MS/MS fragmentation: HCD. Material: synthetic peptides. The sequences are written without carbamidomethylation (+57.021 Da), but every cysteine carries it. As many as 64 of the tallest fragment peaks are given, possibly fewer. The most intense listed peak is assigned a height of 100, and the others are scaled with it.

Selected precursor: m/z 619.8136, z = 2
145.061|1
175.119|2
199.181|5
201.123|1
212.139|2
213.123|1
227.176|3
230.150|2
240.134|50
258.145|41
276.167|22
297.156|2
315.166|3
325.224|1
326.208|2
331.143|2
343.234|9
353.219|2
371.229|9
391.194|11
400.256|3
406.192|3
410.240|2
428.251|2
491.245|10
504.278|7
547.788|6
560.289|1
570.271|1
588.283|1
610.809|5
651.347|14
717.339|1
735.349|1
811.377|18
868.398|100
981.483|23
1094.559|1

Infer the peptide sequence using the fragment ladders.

The precursor, m/z 619.8136 with charge state 2+, has neutral mass 1237.613 Da.

y series, read from the C-terminus, starting from water plus a proton (19.018):
y1 175.119: +156.101 = R
y2 276.167: +101.048 = T
y3 391.194: +115.027 = D
y4 504.278: +113.084 = L/I
y5 651.347: +147.069 = F
y6 811.377: +160.030 = C(+57.02)
y7 868.398: +57.021 = G
y8 981.483: +113.085 = L/I
y9 1094.559: +113.076 = L/I
From the last y ion up to MH+: 144.06 = a gap that fits G + S (order open)

For the b series, read from the N-terminus and start from a proton (1.007):
b2 145.061: +144.054 = a gap that fits G + S (order open)
b3 258.145: +113.084 = L/I
b4 371.229: +113.084 = L/I
b5 428.251: +57.022 = G
b6 588.283: +160.032 = C(+57.02)
b7 735.349: +147.066 = F

These singly charged ions give only part of the sequence: [144.054 Da]LLGCFLDTR. Any L could be I.

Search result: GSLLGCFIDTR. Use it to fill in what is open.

GS accounts for the 144.054 gap (calc. 144.053).
The whole peptide comes to 1237.613 Da, against 1237.613 measured.

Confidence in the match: high, 99%
What each peak is:
- y7, 868.40
- b3-H2O, 240.13
- b3, 258.15
- y8, 981.48
- y2, 276.17
- y6, 811.38
- y5, 651.35
- y3, 391.19
- y8(2+), 491.25
- b4, 371.23
- a4, 343.23
- y4, 504.28
- y9(2+), 547.79
- LL-CO internal, 199.18
- prec-H2O(2+), 610.81
- a5, 400.26
- y6(2+), 406.19
- LL internal, 227.18
- b5, 428.25
- b5-H2O, 410.24
- LGC internal, 331.14
- b4-H2O, 353.22
- y1, 175.12
- a3, 230.15
- b6-H2O, 570.27
- y9, 1094.56
- b6, 588.28
- b2, 145.06
- b7-H2O, 717.34
- a6, 560.29
- b7, 735.35
- SL internal, 201.12